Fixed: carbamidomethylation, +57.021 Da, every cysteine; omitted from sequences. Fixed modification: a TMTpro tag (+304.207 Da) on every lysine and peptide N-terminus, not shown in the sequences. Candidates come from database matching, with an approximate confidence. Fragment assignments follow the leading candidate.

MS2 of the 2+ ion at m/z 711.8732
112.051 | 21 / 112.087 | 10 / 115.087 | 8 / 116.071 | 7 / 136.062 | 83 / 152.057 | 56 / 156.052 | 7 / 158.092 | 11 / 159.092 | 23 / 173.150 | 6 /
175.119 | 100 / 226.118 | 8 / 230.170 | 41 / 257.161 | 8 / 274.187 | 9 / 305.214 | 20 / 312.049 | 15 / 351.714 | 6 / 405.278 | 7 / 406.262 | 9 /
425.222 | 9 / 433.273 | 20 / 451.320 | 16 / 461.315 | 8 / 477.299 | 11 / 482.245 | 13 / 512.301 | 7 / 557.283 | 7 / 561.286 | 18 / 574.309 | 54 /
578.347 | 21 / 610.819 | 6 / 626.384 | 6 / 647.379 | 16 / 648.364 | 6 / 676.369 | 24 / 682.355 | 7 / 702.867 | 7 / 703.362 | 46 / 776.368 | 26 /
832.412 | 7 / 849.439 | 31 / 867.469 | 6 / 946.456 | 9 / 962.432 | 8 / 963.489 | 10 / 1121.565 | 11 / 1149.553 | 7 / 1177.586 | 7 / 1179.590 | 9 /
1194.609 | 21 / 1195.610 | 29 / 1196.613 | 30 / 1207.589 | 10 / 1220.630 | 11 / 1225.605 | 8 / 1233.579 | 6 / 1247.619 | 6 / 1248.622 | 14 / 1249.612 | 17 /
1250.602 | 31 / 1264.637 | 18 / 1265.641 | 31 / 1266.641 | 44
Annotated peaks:
175.119: y1
574.309: y4
703.362: p-NH3++
849.439: b5
776.368: y6
159.092: imm. W
305.214: tag ion
647.379: b3
1248.622: b8
482.245: b6++
1121.565: a7
1220.630: a8
158.092: y1-NH3
963.489: b6
112.087: imm. R-NH3
946.456: b6-NH3
274.187: y2
425.222: b5++
257.161: y2-NH3
461.315: b1
962.432: y8
832.412: b5-NH3
702.867: p-H2O++
1149.553: b7
557.283: y4-NH3
Proposed peptides:
#1 RADSDNWVR (confidence 99%)
Mods: only the fixed ones
Monoisotopic mass: 1421.7336 Da
Matched intensity: 41%
Cleavages seen: 6 of 8
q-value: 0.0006
Organism: Homo sapiens
Measured neutral mass: 1421.732 Da
Stretches of unproven order: A2-D3, S4-D5

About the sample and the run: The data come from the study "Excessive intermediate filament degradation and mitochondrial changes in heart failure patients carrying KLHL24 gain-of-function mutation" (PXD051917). Sample: Homo sapiens. Protease: trypsin. Instrument used: Orbitrap Exploris 480. Fragmentation used: HCD.